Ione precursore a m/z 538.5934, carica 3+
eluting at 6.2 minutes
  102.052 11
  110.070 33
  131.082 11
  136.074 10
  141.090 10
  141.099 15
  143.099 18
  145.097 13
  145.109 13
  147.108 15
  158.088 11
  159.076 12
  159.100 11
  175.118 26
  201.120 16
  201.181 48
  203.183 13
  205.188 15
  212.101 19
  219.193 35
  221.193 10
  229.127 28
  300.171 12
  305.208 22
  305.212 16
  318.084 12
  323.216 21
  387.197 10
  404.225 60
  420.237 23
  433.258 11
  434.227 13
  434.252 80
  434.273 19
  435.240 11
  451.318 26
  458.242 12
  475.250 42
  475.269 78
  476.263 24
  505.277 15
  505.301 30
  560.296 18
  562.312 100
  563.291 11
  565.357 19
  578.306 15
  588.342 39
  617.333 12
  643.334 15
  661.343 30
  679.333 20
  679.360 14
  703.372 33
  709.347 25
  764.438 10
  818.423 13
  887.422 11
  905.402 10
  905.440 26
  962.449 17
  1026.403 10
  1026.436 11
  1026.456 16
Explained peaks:
  175.118 y1 +R
  159.100 y3++ +AA
  404.225 y4 +S
  475.269 y5 +A
  588.342 y6 +I
  703.372 y7 +D
  905.440 y9 +SD
  434.252 b1 +[iTRAQ8plex]-E
  562.312 b3 +AG
  709.347 b4 +M[Oxidation]
  1026.436 b7 +SDD
  229.127 y2-NH3
  300.171 y3-NH3
  387.197 y4-NH3
  458.242 y5-NH3
  887.422 y9-H2O
  131.082 AS-CO internal
  159.076 AS internal
  305.212 cleaved tag
Likeliest peptide: [iTRAQ8plex]-EAGM[Oxidation]SDDIASAAR
Confidence in the match: 99%
Chemical formula: C57[13C]7H108N19[15N]O26S | Monoisotopic mass: 1612.7670 Da | Mass error: -5.3 ppm | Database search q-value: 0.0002 | Observed mass: 1612.758 Da | Residues whose order the peaks leave open: A2-G3, S5-D6

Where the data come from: Sample origin: Arachis hypogaea. Recorded for this sample: run type: fraction series; material: shell; extract: high-pH reversed-phase peptide fraction; itraq channels: mixed treatment conditions. Enzyme used for proteolysis: trypsin. MS/MS acquired on TripleTOF 5600.